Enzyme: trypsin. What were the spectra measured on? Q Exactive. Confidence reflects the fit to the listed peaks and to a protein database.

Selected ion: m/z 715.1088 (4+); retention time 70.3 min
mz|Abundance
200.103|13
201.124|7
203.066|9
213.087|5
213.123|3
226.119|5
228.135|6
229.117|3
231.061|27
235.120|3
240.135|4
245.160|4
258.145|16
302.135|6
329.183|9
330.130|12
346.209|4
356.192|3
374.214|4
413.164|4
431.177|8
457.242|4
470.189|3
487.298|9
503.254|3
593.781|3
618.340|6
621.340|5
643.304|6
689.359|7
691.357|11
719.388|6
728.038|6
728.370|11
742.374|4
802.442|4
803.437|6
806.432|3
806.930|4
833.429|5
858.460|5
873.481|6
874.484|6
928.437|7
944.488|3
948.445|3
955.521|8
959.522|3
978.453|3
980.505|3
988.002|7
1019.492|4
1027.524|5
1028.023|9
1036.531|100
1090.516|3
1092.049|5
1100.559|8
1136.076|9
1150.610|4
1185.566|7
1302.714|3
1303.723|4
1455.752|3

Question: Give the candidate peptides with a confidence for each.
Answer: DDVTGVAQPSFERPHALGFNTMLQAR (99%)

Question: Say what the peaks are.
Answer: 1036.531 = y18^2, 231.061 = b2, 258.145 = internal VTG, 200.103 = internal AQ, 330.130 = b3, 691.357 = y18^3, 1028.023 = y18-17^2, 487.298 = y4, 1136.076 = y20^2, 203.066 = a2, 329.183 = internal TGVA, 431.177 = b4, 1100.559 = y19^2, 201.124 = internal VT, 988.002 = y17^2, 719.388 = y6, 228.135 = internal GVA, 618.340 = y5, 302.135 = a3, 1027.524 = y18-18^2, 1092.049 = y19-17^2, 226.119 = internal QP, 833.429 = y7, 374.214 = y3, 240.135 = internal VTG-18, 1150.610 = y10, 413.164 = b4-18, 806.930 = y14^2+i, 470.189 = b5-18, 944.488 = y16^2, 356.192 = internal GVAQ, 235.120 = internal PH, 806.432 = y14^2, 980.505 = y8, 1455.752 = y13
Further peaks fit a co-eluting peptide: KGQVLAALDASNVAISVEQAR [z=3] - 503.254 = y4, 689.359 = y6, 802.442 = y7, 873.481 = y8